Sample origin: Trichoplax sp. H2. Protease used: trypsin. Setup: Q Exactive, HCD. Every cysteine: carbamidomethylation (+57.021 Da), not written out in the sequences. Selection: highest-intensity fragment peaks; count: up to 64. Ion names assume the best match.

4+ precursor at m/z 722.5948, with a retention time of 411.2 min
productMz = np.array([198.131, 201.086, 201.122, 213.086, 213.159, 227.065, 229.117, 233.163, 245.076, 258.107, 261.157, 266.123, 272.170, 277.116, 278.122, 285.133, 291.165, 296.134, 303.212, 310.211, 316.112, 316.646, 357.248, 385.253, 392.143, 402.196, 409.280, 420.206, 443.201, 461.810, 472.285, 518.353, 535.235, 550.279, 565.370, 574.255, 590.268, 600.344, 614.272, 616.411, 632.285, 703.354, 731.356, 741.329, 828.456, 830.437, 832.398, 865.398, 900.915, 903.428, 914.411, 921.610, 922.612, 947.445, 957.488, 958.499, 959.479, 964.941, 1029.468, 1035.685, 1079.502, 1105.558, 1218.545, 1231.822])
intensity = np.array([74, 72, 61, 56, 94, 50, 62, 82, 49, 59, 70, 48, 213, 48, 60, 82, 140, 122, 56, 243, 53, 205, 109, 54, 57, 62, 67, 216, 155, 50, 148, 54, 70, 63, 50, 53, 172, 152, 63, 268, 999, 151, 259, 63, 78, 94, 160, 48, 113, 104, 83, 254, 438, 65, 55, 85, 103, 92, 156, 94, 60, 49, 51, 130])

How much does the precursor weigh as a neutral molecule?
2886.350 Da, which is the difference m/z − 1.00728 multiplied by 4.

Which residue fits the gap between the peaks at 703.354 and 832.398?
The gap comes to 129.044. The residue that fits is glutamate (E), residue mass 129.043.

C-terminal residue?
K = lysine.

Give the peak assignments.
291.165 = y3 +GSK | 420.206 = y4 +E | 535.235 = y5 +D | 632.285 = y6 +P | 316.646 = y6²⁺ | 731.356 = y7 +V | 959.479 = y9 +EV | 296.134 = b3 +ASH | 443.201 = b4 +F | 590.268 = b5 +F | 703.354 = b6 +I | 832.398 = b7 +E | 903.428 = b8 +A | 574.255 = b10²⁺ +ED | 1218.545 = b11 +A | 865.398 = b15²⁺ | 900.915 = b16²⁺ +A | 964.941 = b17²⁺ +Q | 1029.468 = b18²⁺ +E | 914.411 = b25³⁺ | 402.196 = y4-H2O | 614.272 = y6-H2O | 278.122 = b3-H2O | 201.086 = int(EA) | 201.122 = int(EV-CO) | 213.086 = int(PD) | 227.065 = int(ED-H2O) | 229.117 = int(EV) | 245.076 = int(ED) | 258.107 = int(QE) | 266.123 = int(HQ) | 285.133 = int(HF) | 316.112 = int(AED)

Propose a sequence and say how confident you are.
ASHFFIEAEDAVFHQAQEVVPDEGSK (prob. 99%)
Probable co-eluting peptide: LFEAEQLDLFEDIQSLPR [z=3] - 261.157 = b2 | 272.170 = y2 | 385.253 = y3 | 472.285 = y4 | 600.344 = y5 | 828.456 = y7 | 957.488 = y8